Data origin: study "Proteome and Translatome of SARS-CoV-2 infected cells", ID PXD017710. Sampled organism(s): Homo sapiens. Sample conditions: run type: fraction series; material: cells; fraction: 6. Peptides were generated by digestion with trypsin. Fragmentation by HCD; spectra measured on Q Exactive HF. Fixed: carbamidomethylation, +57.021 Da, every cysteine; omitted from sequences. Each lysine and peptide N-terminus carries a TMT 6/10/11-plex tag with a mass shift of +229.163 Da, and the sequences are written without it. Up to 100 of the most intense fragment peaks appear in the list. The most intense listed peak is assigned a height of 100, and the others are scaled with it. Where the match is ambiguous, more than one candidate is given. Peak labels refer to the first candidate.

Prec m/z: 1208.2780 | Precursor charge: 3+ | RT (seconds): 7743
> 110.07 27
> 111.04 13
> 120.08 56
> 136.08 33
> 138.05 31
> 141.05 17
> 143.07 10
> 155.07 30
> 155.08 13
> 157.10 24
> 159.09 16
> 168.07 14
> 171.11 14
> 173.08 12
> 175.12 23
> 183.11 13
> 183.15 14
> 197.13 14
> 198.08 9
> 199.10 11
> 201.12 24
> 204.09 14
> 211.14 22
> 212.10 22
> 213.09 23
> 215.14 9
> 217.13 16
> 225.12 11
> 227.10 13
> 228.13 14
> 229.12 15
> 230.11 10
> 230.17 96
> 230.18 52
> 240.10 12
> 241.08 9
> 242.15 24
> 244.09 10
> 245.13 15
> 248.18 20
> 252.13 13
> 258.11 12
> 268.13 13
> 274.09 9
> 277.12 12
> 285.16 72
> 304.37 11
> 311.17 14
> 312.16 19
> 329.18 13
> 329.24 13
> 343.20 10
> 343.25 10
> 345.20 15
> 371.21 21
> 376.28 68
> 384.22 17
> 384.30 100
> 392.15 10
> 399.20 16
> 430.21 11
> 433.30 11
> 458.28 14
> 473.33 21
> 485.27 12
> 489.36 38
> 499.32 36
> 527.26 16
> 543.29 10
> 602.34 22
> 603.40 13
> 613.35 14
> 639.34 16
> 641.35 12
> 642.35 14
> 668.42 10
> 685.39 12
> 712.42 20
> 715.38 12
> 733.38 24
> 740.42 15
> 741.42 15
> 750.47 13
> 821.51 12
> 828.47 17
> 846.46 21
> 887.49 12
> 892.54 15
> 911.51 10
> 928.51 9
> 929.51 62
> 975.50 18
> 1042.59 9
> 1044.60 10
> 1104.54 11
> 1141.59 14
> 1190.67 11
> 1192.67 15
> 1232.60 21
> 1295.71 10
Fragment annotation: y2 = 489.36 | y3 = 603.40 | y4 = 750.47 | y5 = 821.51 | y6 = 892.54 | b1 = 329.24 | b4 = 602.34 | b5 = 733.38 | b6 = 846.46 | b7 = 975.50 | b8 = 1104.54 | b9 = 1232.60 | imm. F = 120.08 | imm. Y = 136.08 | tag ion = 230.17
Sequence: VGTDMLEEQITAFEDYVQSMDVAAFNKI [0.90]
Modifications: only the fixed ones
Calculated mass: 3621.7988 Da
Error: +3.7 ppm
Matched intensity: 21%
Protein: Elongation factor 1-beta (EEF1B2, P24534)
Location: 198-225
Protein's organism: Homo sapiens
Measured neutral mass: 3621.812 Da
Residues the ladder does not order: G2-D4, I10-V22, K27-I28